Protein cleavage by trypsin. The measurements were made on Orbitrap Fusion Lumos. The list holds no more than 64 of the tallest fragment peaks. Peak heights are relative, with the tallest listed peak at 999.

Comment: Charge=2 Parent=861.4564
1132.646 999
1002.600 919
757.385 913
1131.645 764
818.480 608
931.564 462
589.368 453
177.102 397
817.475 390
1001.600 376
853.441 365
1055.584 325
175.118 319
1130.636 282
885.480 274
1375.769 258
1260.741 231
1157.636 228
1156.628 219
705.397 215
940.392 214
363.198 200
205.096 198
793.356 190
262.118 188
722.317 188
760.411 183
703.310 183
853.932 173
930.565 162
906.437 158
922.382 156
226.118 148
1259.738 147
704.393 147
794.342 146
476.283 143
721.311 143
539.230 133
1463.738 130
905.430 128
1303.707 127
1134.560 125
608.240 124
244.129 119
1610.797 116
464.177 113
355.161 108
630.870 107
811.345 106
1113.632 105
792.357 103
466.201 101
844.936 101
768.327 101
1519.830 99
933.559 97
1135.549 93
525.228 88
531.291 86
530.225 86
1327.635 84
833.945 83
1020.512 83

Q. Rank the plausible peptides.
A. GFGSDKEAILDIITSR
P(correct): 0.99
Next best: -

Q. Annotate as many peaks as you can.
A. y5+ at 589.368, a2+ at 177.102, y7+ at 817.475, y9+ at 1001.600, y1+ at 175.118, y10+ at 1130.636, y3+ at 363.198, b2+ at 205.096, b3+ at 262.118, b7-H2O+ at 703.310, y8+ at 930.565, y6+ at 704.393, y4+ at 476.283, b7+ at 721.311, b9+ at 905.430, b5+ at 464.177, y10-NH3+ at 1113.632, b8+ at 792.357
Another precursor seems to contribute: EGSTHNWQHITDQIGMFC(cam)FTGLKPEQVER (4+, m/z 862.16): y4+ at 531.291, y6+ at 757.385, y7+ at 885.480, b8+ at 940.392, y9+ at 1055.584, y10+ at 1156.628, y12+ at 1463.738, y13+ at 1610.797